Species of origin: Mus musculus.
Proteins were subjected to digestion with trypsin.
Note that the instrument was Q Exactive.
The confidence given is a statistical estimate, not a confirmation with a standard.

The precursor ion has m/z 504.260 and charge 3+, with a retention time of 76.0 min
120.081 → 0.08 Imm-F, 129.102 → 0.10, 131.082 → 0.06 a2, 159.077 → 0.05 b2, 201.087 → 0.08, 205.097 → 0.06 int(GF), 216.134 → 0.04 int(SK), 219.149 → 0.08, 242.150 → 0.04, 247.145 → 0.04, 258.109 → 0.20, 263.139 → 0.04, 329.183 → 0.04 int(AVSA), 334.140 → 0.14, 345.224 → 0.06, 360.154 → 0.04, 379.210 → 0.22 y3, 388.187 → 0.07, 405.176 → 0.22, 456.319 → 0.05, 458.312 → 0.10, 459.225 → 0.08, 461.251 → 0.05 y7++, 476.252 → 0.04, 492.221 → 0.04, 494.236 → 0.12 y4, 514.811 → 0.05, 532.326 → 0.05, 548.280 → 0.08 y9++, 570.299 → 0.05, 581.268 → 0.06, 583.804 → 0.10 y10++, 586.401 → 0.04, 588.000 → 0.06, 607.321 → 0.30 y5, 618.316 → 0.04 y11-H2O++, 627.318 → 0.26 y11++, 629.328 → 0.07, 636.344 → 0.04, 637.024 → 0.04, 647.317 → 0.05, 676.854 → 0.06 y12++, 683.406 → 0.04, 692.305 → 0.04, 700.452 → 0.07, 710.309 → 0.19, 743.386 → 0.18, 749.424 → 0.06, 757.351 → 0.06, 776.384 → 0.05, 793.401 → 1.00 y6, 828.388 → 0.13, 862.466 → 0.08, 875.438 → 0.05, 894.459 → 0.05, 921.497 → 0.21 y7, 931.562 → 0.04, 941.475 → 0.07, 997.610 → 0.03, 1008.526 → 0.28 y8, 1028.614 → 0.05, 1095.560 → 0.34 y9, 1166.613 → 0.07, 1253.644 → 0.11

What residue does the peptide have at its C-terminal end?
Arginine, R.

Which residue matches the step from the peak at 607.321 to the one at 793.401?
Gap of 186.080 observed, consistent with residue mass 186.079 for tryptophan (W).

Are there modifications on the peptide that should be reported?
Modifications to report: none.

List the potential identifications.
- SAVSASSKWLDGFR: very high

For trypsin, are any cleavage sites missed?
1 (after K8).